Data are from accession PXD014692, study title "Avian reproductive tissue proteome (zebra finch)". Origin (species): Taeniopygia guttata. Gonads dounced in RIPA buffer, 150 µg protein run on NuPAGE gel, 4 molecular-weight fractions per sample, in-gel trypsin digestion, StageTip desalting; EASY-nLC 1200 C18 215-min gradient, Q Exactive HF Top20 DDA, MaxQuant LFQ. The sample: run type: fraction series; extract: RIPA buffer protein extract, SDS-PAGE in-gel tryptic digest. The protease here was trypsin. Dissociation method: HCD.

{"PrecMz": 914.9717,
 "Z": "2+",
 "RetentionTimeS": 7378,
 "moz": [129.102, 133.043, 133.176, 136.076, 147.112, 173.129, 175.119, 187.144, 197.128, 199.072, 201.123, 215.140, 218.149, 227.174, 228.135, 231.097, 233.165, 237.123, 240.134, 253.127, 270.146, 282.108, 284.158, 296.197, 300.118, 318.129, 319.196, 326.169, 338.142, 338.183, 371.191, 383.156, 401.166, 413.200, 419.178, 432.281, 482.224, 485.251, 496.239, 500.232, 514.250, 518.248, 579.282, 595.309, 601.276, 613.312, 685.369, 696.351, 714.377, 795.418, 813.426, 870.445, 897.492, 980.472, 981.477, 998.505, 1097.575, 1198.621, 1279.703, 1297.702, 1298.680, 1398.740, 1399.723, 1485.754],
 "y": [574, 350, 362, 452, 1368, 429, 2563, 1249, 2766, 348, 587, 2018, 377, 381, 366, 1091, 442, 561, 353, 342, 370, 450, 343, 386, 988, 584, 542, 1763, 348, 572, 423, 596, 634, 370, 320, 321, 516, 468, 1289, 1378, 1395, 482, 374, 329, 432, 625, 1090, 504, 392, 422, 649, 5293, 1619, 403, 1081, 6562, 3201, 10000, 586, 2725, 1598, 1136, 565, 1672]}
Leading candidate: ITESTVTVQGQSLFYR (99%)
Modified residues: none
Formula: C81H129N21O27
Calculated monoisotopic mass: 1827.9367 Da
Precursor error: -4.3 ppm
Bonds covered: 12 of 15
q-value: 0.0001
Protein: Putative protein-lysine deacylase ABHD14B (ABHD14B, H0Z7K6)
Measured neutral mass: 1827.929 Da
Matched peaks: 136.08 immonium Y, 173.13 TV-CO internal, 175.12 y_1, 187.14 a_2, 197.13 b_2-H2O, 201.12 TV internal, 215.14 b_2, 228.14 VQ internal, 231.10 TE internal, 300.12 TES-H2O internal, 318.13 TES internal, 326.17 b_3-H2O, 338.18 y_2, 413.20 b_4-H2O, 419.18 TEST internal, 485.25 y_3, 514.25 b_5-H2O, 685.37 y_5, 795.42 y_6-H2O, 813.43 y_6, 870.45 y_7, 981.48 y_8-NH3, 998.51 y_8, 1097.58 y_9, 1198.62 y_10, 1297.70 y_11, 1398.74 y_12